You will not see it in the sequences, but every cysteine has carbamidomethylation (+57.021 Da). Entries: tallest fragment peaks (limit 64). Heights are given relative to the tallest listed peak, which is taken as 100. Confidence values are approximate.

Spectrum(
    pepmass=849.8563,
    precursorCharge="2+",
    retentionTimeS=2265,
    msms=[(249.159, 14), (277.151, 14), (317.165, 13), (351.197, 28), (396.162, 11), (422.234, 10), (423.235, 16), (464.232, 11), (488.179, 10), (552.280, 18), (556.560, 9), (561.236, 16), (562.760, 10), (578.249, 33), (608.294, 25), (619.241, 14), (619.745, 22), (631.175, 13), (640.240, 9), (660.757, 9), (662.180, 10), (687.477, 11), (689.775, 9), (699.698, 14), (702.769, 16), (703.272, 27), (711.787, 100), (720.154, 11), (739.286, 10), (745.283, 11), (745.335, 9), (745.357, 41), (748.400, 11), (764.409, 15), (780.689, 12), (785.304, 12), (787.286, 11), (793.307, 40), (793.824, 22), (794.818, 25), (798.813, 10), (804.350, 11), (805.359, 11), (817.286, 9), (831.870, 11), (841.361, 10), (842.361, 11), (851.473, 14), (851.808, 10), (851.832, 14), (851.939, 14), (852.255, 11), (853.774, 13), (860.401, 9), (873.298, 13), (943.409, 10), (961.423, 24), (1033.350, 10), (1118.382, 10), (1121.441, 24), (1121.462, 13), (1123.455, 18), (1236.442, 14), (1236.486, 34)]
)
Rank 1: IYWDCTDHGEAFGK
Posterior probability: 99%
Formula: C76H103N19O24S; Error: -9.6 ppm; Share of listed intensity explained: 46%; Bond coverage: 10 of 13; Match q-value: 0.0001; Stretches of unproven order: G9-E10, F12-K14
Fragment assignments:
mz,ion
351.20,y3
422.23,y4
608.29,y6
745.36,y7
860.40,y8
961.42,y9
1121.46,y10
561.24,y10 2+
1236.49,y11
711.79,y12 2+
793.31,y13 2+
277.15,b2
578.25,b4
842.36,y8-H2O
943.41,y9-H2O
702.77,y12-H2O 2+
703.27,y12-NH3 2+
739.29,b12-H2O 2+
249.16,a2
841.36,p-NH3 2+

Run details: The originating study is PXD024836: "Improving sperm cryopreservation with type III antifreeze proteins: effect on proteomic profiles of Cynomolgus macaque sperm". Sample conditions: organism: Macaca fascicularis; material: sperm. Peptides were generated by digestion with trypsin. The instrument was timsTOF Pro.